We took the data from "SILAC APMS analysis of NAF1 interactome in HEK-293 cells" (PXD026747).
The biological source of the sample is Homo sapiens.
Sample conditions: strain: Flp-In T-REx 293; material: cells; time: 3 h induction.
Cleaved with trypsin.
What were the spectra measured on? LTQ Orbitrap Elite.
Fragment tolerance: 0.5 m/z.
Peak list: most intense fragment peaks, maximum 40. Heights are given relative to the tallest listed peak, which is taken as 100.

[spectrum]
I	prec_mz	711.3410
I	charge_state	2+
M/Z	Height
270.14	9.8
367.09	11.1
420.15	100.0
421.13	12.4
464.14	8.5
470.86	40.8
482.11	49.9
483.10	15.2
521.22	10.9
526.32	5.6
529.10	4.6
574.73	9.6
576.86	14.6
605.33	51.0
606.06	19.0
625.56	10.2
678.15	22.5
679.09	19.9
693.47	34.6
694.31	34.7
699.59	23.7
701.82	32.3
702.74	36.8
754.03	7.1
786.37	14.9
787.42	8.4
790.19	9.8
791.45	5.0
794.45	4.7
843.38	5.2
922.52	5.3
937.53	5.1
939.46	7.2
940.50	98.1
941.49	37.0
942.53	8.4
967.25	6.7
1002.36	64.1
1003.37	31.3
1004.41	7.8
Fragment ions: y4 (420.15), y8 (786.37), y9 +G (843.38), y10 +P (940.50), y10++ (470.86), y12++ +PD (576.86), y13++ +G (605.33), b3 +DPG (270.14), b4 +P (367.09), b5 +D (482.11), b9 (790.19), b11 +PD (1002.36), y10-H2O (922.52), b5-H2O (464.14), parent-H2O++ (702.74), y4 iso1 (421.13), b5 iso1 (483.10), y8 iso1 (787.42), y10 iso1 (941.49), b11 iso1 (1003.37)
Assignment: DPGPDPGPGPDPAAR(+6) - 0.99
Chemical formula: C54[13C]6H90N18O22; Precursor mass error: -0.3 ppm; Intensity explained: 69%; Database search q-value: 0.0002; Source protein: E3 ubiquitin-protein ligase TRIM65 (TRIM65, Q6PJ69); Protein positions: 80-94; Protein's organism: Homo sapiens